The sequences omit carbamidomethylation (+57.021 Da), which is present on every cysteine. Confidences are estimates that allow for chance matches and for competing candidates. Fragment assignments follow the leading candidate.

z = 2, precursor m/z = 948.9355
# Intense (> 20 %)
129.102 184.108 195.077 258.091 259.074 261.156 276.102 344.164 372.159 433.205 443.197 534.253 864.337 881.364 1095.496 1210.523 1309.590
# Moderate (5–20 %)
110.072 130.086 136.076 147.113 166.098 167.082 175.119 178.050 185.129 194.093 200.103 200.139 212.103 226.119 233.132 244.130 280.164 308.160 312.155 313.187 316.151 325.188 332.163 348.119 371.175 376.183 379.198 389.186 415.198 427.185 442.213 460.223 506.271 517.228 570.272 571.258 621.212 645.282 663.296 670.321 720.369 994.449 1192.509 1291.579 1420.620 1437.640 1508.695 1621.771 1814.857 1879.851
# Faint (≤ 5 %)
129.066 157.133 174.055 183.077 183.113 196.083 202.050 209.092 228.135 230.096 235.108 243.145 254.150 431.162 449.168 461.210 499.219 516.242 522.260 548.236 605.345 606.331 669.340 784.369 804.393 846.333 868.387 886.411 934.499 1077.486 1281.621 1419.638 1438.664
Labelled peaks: [(147.113, "y1 +K"), (261.156, "y2 +N"), (376.183, "y3 +D"), (433.205, "y4 +G"), (534.253, "y5 +T"), (663.296, "y6 +E"), (881.364, "y7 +W(+31.99)"), (994.449, "y8 +I"), (1095.496, "y9 +T"), (1210.523, "y10 +D"), (1309.590, "y11 +V"), (1437.640, "y12 +Q"), (1508.695, "y13 +A"), (1621.771, "y14 +I"), (276.102, "b2 +QM(+15.99)"), (389.186, "b3 +I"), (460.223, "b4 +A"), (129.102, "y1-H2O"), (130.086, "y1-NH3"), (243.145, "y2-H2O"), (244.130, "y2-NH3"), (415.198, "y4-H2O"), (516.242, "y5-H2O"), (517.228, "y5-NH3"), (645.282, "y6-H2O"), (864.337, "y7-NH3"), (1077.486, "y9-H2O"), (1192.509, "y10-H2O"), (1291.579, "y11-H2O"), (1419.638, "y12-H2O"), (1420.620, "y12-NH3"), (212.103, "b2-CH4SO"), (258.091, "b2-H2O"), (259.074, "b2-NH3"), (325.188, "b3-CH4SO"), (371.175, "b3-H2O"), (372.159, "b3-NH3"), (442.213, "b4-H2O"), (443.197, "b4-NH3"), (570.272, "b5-H2O"), (571.258, "b5-NH3"), (669.340, "b6-H2O"), (670.321, "b6-NH3"), (784.369, "b7-H2O"), (157.133, "internal-IA-CO"), (185.129, "internal-IA"), (200.103, "internal-AQ"), (200.139, "internal-QV-CO"), (228.135, "internal-QV"), (313.187, "internal-IAQ"), (316.151, "internal-VDT"), (332.163, "internal-IW(+31.99)"), (348.119, "internal-W(+31.99)E"), (449.168, "internal-W(+31.99)ET"), (548.236, "internal-DTIW(+31.99)")]
Match: QM(+15.99)IAQVDTIW(+31.99)ETGDNK
Confidence: probable
Chemical formula: C79H125N21O31S; Calculated monoisotopic mass: 1895.8571 Da; Intensity explained: 74%; Backbone bonds with an ion: 14 of 15; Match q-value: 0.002; Residues the ladder does not order: Q1-M2

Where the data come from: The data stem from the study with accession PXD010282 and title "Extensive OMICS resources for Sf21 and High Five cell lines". Species listed for the study: Spodoptera frugiperda and Trichoplusia ni. Experimental condition: strain: Sf21; material: cells; extract: tryptic peptides, high pH reversed-phase prefractionated; method: MaxQuant Andromeda peak list, HCD FTMS. Digestion protease: trypsin. Multiply charged fragments may be listed at their singly charged m/z, since the data were charge-deconvoluted.